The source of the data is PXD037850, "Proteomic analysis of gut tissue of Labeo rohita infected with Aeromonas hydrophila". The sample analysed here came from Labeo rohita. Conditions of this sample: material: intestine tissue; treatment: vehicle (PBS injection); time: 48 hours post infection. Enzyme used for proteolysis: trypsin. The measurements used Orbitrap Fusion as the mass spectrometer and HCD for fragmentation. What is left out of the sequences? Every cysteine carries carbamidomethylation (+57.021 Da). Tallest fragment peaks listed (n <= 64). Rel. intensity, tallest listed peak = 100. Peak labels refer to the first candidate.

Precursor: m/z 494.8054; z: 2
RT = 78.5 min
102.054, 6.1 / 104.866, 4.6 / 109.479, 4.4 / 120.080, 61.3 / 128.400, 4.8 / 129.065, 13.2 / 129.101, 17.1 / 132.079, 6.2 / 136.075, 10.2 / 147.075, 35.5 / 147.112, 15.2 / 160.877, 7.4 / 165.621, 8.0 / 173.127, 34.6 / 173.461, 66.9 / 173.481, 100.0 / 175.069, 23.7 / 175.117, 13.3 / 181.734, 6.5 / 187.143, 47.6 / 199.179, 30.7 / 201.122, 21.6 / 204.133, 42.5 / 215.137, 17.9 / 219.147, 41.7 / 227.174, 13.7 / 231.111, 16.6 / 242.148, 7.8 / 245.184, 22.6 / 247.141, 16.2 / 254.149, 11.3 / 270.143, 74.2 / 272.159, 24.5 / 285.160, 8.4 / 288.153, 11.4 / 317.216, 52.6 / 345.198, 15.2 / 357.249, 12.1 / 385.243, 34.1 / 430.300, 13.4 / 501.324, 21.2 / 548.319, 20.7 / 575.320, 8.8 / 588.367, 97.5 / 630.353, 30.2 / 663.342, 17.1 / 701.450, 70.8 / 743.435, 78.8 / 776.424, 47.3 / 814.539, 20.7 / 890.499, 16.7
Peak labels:
147.112 → y1 +K
204.133 → y2 +G
317.216 → y3 +L
430.300 → y4 +I
588.367 → y6 +SA
701.450 → y7 +L
814.539 → y8 +L
175.069 → b2 +SS
288.153 → b3 +L
129.101 → y1-H2O
270.143 → b3-H2O
147.075 → a2
254.149 → int(LSA-H2O)
272.159 → int(LSA)
385.243 → int(LLSA)
Best hit: SSLLSAILGK
Certainty: about even
Not ruled out: SSLLSAIIGK (about even)
Neutral mass: 987.596 Da